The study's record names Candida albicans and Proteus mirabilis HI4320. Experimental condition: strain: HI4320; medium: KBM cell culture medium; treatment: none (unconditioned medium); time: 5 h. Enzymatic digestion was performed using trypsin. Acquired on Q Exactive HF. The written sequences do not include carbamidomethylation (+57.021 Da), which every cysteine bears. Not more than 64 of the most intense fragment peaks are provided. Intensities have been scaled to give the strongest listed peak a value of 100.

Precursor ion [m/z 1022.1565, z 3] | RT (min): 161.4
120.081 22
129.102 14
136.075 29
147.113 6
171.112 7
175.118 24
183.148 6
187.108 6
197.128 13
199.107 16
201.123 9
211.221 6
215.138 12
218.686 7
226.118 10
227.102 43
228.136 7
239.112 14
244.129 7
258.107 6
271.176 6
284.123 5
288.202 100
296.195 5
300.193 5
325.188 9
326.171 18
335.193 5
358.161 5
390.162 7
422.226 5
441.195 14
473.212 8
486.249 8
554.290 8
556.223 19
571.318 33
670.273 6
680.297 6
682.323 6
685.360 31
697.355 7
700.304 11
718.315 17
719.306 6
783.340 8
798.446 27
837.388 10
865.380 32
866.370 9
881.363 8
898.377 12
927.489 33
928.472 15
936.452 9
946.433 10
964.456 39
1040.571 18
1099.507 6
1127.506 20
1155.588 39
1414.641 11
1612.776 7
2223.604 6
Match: HTSFSSAFVYPEVDDNIDIEINPADLR (confidence 99%)
Chemical formula: C136H202N34O47 | Calculated mass: 3063.4462 Da | Precursor mass error: +0.5 ppm | Matched intensity: 73% | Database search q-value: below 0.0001 | Protein: Peptide chain release factor 2 (prfB, B4F0M7) | Neutral mass: 3063.448 Da | Order not shown by the fragments: H1-T2, S3-F4, S5-A7, P11-V13, D14-I17, P23-D25
Fragment matches:
175.12 y1
288.20 y2
571.32 y5
685.36 y6
798.45 y7
927.49 y8
1040.57 y9
1155.59 y10
1612.78 y14
239.11 b2
473.21 b4
718.32 b7
865.38 b8
964.46 b9
1127.51 b10
271.18 y2-NH3
554.29 y5-NH3
700.30 b7-H2O
946.43 b9-H2O
837.39 a8
936.45 a9
199.11 int PE-CO
227.10 int PE
284.12 int PAD
325.19 int INP
326.17 int PEV
358.16 int DIE
390.16 int YPE
441.20 int PEVD
556.22 int PEVDD
120.08 imm F
136.08 imm Y